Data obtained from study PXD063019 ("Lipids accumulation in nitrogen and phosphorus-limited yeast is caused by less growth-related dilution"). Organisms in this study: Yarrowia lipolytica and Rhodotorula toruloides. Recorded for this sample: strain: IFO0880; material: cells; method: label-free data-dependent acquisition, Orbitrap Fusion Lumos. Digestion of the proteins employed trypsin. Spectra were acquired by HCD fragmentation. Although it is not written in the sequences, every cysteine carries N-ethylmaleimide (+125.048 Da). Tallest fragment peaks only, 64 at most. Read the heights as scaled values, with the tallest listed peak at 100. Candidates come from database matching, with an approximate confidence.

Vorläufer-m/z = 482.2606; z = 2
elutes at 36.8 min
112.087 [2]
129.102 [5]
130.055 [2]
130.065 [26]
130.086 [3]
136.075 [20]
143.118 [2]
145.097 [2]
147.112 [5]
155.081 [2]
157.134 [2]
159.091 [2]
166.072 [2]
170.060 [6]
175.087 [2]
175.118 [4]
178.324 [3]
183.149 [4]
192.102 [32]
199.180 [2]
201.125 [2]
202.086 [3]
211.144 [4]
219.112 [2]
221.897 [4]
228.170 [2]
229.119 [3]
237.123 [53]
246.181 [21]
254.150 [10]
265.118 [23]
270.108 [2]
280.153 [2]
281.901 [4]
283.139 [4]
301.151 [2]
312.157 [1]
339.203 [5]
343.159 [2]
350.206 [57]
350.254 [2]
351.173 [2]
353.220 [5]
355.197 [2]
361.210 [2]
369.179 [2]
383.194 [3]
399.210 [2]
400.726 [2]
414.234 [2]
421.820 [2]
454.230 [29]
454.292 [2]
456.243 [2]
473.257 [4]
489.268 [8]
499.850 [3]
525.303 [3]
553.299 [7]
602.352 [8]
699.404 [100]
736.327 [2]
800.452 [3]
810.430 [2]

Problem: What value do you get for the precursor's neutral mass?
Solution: 962.507 Da = 2 × (m/z − 1.00728).

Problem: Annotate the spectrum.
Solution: {"129.102": "y1-H2O", "130.086": "y1-NH3", "136.075": "immonium Y", "147.112": "y1", "183.149": "internal-PL-CO", "211.144": "internal-PL", "228.170": "y2-H2O", "237.123": "a2", "246.181": "y2", "265.118": "b2", "339.203": "internal-PLQ", "343.159": "internal-QDV", "350.206": "y6^2", "361.210": "y3", "400.726": "y7^2", "454.230": "internal-PLQD", "456.243": "internal-LQDV", "473.257": "p-H2O^2", "489.268": "y4", "553.299": "internal-PLQDV", "602.352": "y5", "699.404": "y6", "800.452": "y7"}

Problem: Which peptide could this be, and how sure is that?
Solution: YTPLQDVK
Certainty: very high, 99%

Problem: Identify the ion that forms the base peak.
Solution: For m/z 699.404, the assignment is y6: the last 6 residues (PLQDVK), charge 1+.